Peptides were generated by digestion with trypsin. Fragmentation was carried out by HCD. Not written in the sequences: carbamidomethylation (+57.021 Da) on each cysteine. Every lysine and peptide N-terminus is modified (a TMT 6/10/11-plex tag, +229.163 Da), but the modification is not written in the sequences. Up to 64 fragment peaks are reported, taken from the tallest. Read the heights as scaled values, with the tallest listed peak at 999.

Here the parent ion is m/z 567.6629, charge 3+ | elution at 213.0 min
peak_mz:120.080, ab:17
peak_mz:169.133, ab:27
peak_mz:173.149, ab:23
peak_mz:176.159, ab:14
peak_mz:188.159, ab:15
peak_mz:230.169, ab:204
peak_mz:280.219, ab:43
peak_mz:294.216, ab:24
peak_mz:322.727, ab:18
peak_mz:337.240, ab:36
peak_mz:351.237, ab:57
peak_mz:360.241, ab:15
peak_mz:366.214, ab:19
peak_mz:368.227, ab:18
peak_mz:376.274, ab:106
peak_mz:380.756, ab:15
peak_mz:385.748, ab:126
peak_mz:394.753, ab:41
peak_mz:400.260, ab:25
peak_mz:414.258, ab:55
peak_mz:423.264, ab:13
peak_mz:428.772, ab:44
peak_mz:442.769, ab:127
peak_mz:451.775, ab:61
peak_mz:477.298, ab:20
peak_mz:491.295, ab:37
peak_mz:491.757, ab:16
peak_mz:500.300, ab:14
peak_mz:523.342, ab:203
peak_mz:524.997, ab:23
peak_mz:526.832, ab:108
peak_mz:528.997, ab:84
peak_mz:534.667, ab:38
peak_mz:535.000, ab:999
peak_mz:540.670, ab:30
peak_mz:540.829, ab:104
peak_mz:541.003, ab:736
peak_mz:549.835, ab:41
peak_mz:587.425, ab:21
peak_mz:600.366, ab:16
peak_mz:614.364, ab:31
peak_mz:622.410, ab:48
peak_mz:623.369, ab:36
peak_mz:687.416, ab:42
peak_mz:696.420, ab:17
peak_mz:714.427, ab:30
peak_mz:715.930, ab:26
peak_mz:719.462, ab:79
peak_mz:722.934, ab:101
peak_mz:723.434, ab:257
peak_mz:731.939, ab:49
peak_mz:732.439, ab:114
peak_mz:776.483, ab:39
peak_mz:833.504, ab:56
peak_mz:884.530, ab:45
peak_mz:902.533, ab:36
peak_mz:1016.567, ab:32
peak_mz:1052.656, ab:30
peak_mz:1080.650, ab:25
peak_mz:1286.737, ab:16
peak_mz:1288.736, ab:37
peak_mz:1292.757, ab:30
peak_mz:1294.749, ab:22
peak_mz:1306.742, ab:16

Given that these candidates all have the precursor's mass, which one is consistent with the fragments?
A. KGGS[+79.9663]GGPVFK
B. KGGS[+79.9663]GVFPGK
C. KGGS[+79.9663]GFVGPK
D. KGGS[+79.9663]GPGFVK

A, sequence KGGS[+79.9663]GGPVFK. Matched b and y ions by option: 11 for A, 7 for B, 7 for C and 8 for D.

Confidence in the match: high
Marked peaks: 120.080 immonium F; 230.169 intact tag; 294.216 b1++; 322.727 b2++; 351.237 b3++; 376.274 y1; 385.748 b4-H3PO4++; 414.258 b5-H3PO4++; 442.769 b6-H3PO4++; 491.295 b7-H3PO4++; 491.757 b6++; 523.342 y2; 535.000 p-H3PO4+++; 540.829 b8-H3PO4++; 587.425 b1; 614.364 b9-H3PO4++; 622.410 y3; 719.462 y4; 776.483 y5; 833.504 y6; 884.530 b6-H3PO4; 902.533 y7-H3PO4; 1016.567 y9-H3PO4; 1080.650 b8-H3PO4